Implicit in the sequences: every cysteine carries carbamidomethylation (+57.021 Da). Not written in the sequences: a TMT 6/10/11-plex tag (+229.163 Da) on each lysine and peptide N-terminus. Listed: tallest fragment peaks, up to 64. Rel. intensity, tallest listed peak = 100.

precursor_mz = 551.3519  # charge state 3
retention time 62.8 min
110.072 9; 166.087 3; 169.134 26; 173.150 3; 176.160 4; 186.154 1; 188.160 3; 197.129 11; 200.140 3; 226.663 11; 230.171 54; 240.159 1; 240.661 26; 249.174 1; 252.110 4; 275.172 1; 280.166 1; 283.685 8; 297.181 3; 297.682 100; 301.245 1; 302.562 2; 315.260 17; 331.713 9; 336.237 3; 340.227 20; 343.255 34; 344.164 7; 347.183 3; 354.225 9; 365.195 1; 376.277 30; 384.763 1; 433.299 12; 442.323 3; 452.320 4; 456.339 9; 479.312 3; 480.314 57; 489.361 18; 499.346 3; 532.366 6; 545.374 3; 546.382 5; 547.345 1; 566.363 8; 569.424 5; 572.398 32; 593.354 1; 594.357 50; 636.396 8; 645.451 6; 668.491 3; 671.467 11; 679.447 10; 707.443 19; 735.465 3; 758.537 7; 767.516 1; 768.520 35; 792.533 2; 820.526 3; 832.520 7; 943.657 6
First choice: IHNLIPVM[+15.9949]LK, probability 0.99
Formula: C71[13C]8H136N16[15N]2O17S
Intensity explained: 79%
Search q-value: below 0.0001
Peak assignments: 110.072 = imm H, 169.134 = internal PV-CO, 197.129 = internal PV, 230.171 = intact tag, 240.661 = b2++, 252.110 = internal HN, 297.682 = b3++, 315.260 = a1, 343.255 = b1, 344.164 = internal PVM[+15.9949], 354.225 = b4++, 365.195 = internal HNL, 376.277 = y1, 452.320 = a2, 480.314 = b2, 489.361 = y2, 566.363 = a3, 572.398 = y3-CH4SO, 594.357 = b3, 636.396 = y3, 671.467 = y4-CH4SO, 679.447 = a4, 707.443 = b4, 735.465 = y4, 768.520 = y5-CH4SO, 792.533 = a5, 820.526 = b5, 832.520 = y5

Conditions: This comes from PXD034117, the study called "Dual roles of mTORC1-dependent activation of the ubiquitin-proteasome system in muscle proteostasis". The sample was sourced from Mus musculus. Sample details: material: skeletal muscle. The peptides come from proteins digested with trypsin. The peptides were measured on Q Exactive HF.